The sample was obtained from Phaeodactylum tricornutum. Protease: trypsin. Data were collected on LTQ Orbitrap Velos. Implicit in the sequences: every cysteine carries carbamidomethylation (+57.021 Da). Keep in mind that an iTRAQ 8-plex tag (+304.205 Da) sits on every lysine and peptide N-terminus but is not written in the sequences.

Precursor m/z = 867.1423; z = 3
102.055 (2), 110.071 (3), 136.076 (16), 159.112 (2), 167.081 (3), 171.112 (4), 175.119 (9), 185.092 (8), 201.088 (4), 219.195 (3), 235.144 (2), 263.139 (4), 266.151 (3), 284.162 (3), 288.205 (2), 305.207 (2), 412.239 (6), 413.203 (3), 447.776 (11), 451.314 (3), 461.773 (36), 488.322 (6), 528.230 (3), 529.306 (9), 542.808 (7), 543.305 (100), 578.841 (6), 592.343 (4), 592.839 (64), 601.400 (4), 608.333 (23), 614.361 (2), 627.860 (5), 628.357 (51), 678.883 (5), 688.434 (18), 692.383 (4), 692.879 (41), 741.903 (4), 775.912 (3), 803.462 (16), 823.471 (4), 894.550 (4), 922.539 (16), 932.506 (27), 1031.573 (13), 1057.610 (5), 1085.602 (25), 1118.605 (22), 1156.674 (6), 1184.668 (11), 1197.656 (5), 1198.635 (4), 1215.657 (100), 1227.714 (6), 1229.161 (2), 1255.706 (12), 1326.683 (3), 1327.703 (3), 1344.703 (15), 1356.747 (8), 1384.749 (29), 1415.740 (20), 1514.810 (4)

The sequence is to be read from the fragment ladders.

The precursor sits at m/z 867.1423 with charge 3+, so the neutral mass is 2598.405 Da.

The y series is read from the C-terminus and starts from water plus a proton (19.018):
y1 175.119: +156.101 = R
y2 288.205: +113.086 = L/I
y4 488.322: +200.117 = perhaps L/I + S, or T + V (order unknown)
y5 601.400: +113.078 = L/I
y6 688.434: +87.034 = S
y7 803.462: +115.028 = D
y8 932.506: +129.044 = E
y9 1031.573: +99.067 = V
y10 1118.605: +87.032 = S
y11 1215.657: +97.052 = P
y12 1344.703: +129.046 = E
y13 1415.740: +71.037 = A
y14 1514.810: +99.070 = V
Between the last y ion and the whole peptide (MH+): 1084.60 = a gap of unknown composition

b series, read from the N-terminus, starting from a proton (1.007):
b? 823.471: +822.464 = a gap of unknown composition
b? 922.539: +99.068 = V
b? 1085.602: +163.063 = Y
b? 1184.668: +99.066 = V
b? 1255.706: +71.038 = A
b? 1384.749: +129.043 = E

From these steps alone: [822.464]VYVAEPSVEDSL[200.117]LR. Leu and Ile weigh the same, so both are written L.

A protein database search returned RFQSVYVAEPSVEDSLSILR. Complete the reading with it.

(itraq8)-RFQS weighs 822.465, for the gap of 822.464.
SI weighs 200.116, for the gap of 200.117.
The whole peptide comes to 2598.396 Da, against 2598.405 measured.

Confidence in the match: confident, 99%
Peak annotations: 543.305 b6++; 1215.657 y11; 592.839 b7++; 628.357 b8++; 692.879 b9++; 461.773 b5++; 1384.749 b9; 932.506 y8; 1085.602 b6; 608.333 y11++; 1118.605 y10; 1415.740 y13; 688.434 y6; 803.462 y7; 136.076 imm Y; 922.539 b5; 1344.703 y12; 1031.573 y9; 1255.706 b8; 1184.668 b7; 175.119 y1; 1356.747 a9; 185.092 int PS; 1156.674 a7; 412.239 b4++; 488.322 y4; 1227.714 a8; 1057.610 a6; 1197.656 y11-H2O; 1198.635 y11-NH3; 1514.810 y14; 171.112 int VA; 823.471 b4; 201.088 int AE; 894.550 a5; 601.400 y5; 263.139 int VY; 528.230 int PSVED; 284.162 int PSV; 1326.683 y12-H2O; 775.912 b11-H2O++; 413.203 int EPSV; 266.151 int PSV-H2O; 167.081 int PS-H2O; 235.144 int VY-CO; 102.055 imm E; 288.205 y2